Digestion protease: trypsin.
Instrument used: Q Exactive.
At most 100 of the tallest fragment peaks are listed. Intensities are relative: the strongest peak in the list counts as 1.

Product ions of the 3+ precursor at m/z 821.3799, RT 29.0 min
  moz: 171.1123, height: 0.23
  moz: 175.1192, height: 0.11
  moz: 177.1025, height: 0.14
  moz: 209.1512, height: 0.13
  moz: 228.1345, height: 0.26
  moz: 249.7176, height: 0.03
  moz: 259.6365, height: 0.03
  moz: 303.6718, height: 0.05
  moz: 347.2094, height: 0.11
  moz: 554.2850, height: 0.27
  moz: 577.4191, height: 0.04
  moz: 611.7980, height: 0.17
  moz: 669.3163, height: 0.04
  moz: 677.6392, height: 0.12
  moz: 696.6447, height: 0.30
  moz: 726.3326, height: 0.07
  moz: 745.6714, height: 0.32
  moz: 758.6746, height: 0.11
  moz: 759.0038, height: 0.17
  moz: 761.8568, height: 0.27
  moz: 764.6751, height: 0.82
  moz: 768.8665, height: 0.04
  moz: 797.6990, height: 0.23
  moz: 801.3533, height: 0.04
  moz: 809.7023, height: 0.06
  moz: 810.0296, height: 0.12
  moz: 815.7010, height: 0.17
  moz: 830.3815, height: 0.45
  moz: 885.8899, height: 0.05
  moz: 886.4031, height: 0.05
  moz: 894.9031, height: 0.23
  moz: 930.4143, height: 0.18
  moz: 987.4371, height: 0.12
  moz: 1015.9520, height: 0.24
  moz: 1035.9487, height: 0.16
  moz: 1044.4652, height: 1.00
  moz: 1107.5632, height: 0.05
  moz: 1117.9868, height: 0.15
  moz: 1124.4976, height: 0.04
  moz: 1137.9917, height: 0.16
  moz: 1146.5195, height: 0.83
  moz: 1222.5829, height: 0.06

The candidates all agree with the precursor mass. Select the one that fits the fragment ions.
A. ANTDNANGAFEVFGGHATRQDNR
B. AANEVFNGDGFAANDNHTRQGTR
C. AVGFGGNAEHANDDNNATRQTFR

C; AVGFGGNAEHANDDNNATRQTFR. Matched b and y ions per candidate: 1 for A, 2 for B and 18 for C.

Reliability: 99%
Peak labels: 175.1192 y1 +R; 1107.5632 y9; 554.2850 y9++; 1222.5829 y10 +D; 611.7980 y10++; 669.3163 y11++ +D; 726.3326 y12++ +N; 761.8568 y13++ +A; 830.3815 y14++ +H; 894.9031 y15++ +E; 930.4143 y16++ +A; 987.4371 y17++ +N; 1015.9520 y18++ +G; 1044.4652 y19++ +G; 1117.9868 y20++ +F; 745.6714 y20+++; 1146.5195 y21++ +G; 764.6751 y21+++; 797.6990 y22+++ +V; 171.1123 b2 +AV; 228.1345 b3 +G; 885.8899 y15-H2O++; 886.4031 y15-NH3++; 1035.9487 y19-NH3++; 1137.9917 y21-NH3++; 815.7010 precursor-NH3+++